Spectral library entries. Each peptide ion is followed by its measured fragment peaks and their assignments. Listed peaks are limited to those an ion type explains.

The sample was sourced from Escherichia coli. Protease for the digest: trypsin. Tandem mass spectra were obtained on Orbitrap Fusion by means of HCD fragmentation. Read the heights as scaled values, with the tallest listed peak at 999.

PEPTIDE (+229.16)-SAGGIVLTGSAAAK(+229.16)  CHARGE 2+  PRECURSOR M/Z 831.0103
(289.213,118) (a1)
(299.171,49) (internal-AGGI)
(317.208,411) (b1)
(327.202,49) (internal-GGIV)
(360.250,174) (a2)
(376.281,764) (y1)
(388.245,277) (b2)
(445.266,178) (b3)
(447.318,473) (y2)
(474.293,64) (y8++)
(502.288,661) (b4)
(518.355,319) (y3)
(587.377,531) (a5)
(589.393,207) (y4)
(615.371,948) (b5)
(676.424,137) (y5)
(686.445,104) (a6)
(714.439,999) (b6)
(733.446,535) (y6)
(799.526,51) (a7)
(816.482,42) (y7-H2O)
(822.003,297) (precursor-H2O++)
(827.524,532) (b7)
(834.493,662) (y7)
(910.560,42) (b8-H2O)
(928.570,234) (b8)
(947.576,581) (y8)
(985.591,117) (b9)
(1028.629,40) (y9-H2O)
(1044.628,63) (a10)
(1046.644,431) (y9)
(1072.624,163) (b10)
(1125.649,73) (b11-H2O)
(1143.660,188) (b11)
(1159.731,43) (y10)
(1214.696,289) (b12)
(1216.750,69) (y11)
(1273.771,181) (y12)
(1285.734,178) (b13)
(1344.807,140) (y13)
Conf.: high, 99%